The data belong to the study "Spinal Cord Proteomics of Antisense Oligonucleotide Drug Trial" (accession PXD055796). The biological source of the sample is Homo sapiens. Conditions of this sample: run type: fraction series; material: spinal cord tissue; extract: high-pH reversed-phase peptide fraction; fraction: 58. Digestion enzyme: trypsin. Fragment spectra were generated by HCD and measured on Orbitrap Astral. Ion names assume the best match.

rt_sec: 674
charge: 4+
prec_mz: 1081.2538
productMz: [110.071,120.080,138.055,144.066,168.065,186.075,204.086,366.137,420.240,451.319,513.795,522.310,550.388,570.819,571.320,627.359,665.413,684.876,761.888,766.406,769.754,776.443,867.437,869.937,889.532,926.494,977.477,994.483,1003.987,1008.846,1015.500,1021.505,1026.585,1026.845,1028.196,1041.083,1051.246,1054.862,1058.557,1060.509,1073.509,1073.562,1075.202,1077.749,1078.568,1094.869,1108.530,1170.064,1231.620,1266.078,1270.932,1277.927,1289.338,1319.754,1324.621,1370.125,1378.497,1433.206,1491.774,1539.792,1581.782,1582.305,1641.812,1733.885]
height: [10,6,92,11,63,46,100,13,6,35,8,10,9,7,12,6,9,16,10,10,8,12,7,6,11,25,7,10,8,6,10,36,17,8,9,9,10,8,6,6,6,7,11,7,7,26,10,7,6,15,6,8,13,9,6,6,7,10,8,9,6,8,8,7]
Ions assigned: none made
Putative peptide: unidentified
Neutral mass: 4320.986 Da